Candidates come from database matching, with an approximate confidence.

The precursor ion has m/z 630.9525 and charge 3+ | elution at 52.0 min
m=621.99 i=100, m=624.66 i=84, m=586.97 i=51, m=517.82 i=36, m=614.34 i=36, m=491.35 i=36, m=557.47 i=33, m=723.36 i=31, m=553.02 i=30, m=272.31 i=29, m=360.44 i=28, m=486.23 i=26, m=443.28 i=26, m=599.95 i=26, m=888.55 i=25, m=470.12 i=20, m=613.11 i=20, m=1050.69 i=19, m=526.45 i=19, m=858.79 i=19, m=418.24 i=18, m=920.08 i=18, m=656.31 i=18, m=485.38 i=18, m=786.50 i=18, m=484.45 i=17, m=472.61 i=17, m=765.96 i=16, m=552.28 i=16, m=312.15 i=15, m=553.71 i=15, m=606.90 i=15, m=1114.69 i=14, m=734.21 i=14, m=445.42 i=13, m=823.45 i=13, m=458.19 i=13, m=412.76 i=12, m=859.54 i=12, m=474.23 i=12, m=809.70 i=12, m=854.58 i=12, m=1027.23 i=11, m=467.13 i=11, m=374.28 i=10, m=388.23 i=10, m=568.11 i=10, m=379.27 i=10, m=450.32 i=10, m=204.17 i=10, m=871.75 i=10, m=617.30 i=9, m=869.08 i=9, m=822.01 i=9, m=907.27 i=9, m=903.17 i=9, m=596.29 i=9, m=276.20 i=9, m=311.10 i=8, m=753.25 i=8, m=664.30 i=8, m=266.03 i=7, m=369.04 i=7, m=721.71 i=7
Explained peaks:
552.28 y4
809.70 b14^2+
443.28 y7^2+ or a4
553.71 y9^2+ or b10^2+
786.50 y6 or b7
Possible sequences:
* VEIEEGEGYVSM[+15.9949]DYVR (prob. 90%)
PTMs: oxidation on M12
Calculated monoisotopic mass: 1889.8353 Da
Intensity explained: 7%
Bond coverage: 2 of 15
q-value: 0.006
Source protein: Cell wall-associated hydrolase, NlpC family (SAMN02745229_03525, A0A1M6DH98)
Residues: 243-258
Stretches of unproven order: V1-M12, D13-Y14, V15-R16

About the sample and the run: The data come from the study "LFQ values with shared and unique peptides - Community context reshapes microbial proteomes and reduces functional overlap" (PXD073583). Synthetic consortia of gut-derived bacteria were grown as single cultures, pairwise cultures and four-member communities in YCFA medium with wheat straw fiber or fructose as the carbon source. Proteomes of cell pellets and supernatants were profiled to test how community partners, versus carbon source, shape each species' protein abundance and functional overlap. Experimental condition: medium: YCFA medium. The digestion used trypsin. MS2 fragmentation method: CID. MS2 resolution: low (0.5 m/z tolerance).